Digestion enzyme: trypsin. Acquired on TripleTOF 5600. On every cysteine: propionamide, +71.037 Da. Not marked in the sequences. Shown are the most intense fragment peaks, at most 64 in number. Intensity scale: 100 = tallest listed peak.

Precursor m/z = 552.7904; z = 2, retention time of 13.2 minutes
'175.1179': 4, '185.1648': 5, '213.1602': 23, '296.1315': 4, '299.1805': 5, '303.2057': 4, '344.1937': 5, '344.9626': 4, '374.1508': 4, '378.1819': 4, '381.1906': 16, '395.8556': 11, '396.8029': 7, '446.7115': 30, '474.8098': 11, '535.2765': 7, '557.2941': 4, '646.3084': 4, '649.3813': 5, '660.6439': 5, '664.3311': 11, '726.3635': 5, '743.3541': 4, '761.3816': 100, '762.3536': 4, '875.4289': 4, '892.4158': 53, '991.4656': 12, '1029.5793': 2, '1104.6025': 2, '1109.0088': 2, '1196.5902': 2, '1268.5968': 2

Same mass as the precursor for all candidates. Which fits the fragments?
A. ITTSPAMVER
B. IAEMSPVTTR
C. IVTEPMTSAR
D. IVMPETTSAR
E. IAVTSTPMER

Candidate D.

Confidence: confident, 99%
Assignments: 761.3816 (y_7); 892.4158 (y_8); 446.7115 (y_8++); 213.1602 (b_2); 381.1906 (y_7++); 664.3311 (y_6); 535.2765 (y_5); 185.1648 (a_2); 344.1937 (b_3); 175.1179 (y_1); 646.3084 (y_6-H2O); 743.3541 (y_7-H2O)